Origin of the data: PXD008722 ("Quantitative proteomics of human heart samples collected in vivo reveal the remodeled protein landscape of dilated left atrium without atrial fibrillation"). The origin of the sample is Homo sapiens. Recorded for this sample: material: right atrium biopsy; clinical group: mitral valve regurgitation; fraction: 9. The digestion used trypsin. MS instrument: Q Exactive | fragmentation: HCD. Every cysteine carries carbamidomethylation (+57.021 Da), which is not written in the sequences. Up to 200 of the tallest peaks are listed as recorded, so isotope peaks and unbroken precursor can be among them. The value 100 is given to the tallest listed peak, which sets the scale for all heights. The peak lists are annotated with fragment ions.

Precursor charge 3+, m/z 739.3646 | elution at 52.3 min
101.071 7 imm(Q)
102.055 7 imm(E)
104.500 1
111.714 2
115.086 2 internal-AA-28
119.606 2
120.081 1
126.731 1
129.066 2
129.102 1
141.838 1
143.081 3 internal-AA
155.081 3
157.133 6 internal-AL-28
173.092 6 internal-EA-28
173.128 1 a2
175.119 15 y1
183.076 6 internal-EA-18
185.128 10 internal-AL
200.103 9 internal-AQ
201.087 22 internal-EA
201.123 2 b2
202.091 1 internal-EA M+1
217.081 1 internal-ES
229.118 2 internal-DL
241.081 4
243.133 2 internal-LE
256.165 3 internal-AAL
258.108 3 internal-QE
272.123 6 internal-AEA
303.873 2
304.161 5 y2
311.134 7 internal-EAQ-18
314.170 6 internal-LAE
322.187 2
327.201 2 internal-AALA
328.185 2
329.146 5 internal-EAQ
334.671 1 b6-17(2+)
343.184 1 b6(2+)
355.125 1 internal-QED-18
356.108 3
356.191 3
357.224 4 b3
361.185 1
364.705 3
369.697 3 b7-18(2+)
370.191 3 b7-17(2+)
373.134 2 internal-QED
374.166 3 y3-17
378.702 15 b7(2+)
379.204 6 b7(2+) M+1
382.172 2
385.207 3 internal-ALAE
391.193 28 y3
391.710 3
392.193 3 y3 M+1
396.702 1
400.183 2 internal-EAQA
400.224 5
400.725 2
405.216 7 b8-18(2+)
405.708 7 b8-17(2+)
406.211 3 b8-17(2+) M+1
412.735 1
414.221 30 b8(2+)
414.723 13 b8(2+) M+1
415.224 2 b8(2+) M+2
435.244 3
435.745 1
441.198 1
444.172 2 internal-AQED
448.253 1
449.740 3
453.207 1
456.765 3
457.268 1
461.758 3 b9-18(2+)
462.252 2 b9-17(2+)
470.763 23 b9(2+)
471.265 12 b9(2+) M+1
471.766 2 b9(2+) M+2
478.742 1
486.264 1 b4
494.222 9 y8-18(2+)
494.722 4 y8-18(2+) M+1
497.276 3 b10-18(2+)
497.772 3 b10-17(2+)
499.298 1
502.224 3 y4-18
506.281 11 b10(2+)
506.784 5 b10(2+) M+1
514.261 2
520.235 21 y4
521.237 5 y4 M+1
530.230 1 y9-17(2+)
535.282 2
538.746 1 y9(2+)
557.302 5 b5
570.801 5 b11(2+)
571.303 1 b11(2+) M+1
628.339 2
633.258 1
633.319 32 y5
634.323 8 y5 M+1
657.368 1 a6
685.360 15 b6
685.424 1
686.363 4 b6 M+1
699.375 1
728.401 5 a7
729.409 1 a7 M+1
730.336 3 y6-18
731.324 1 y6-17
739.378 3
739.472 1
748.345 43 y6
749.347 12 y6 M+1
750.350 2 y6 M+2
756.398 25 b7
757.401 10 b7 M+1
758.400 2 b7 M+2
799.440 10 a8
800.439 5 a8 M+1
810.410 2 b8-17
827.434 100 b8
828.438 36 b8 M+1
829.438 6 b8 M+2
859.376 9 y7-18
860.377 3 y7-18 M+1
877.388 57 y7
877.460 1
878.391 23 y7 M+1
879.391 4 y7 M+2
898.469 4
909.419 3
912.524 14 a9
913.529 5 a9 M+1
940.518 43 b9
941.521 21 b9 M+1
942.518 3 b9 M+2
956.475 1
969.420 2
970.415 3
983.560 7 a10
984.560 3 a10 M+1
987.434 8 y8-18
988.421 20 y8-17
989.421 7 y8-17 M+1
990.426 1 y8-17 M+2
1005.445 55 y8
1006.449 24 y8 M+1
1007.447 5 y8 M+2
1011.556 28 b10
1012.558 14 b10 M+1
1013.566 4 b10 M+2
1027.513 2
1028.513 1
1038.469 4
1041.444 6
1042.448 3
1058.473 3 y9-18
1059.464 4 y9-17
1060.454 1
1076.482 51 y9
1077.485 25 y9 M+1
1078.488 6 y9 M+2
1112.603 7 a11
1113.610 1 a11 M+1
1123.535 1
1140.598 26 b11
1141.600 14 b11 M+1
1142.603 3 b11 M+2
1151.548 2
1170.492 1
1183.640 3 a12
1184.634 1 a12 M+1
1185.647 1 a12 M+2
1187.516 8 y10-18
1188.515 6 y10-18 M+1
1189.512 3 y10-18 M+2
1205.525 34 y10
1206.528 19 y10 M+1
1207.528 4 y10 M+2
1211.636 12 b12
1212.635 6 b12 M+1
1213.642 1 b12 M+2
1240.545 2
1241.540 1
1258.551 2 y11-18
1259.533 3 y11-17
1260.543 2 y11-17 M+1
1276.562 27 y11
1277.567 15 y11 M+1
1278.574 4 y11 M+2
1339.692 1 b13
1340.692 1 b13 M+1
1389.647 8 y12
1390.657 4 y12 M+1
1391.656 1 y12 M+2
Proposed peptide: SLREAQAALAEAQEDLESER
Match probability: 0.99
Close rivals: none
Mods: none; Elemental formula: C90H150N28O37; Precursor mass error: +0.1 ppm; Share of listed intensity explained: 92%; Cleavages seen: 18 of 19; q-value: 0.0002; Measured neutral mass: 2215.072 Da; Order not shown by the fragments: S1-L2
Probable second peptide in the scan: VDIIENQVMDFR [z=2] - 322.187 [y2] | 328.185 [b3] | 909.419 [y7] | 1038.469 [y8] | 1151.548 [y9]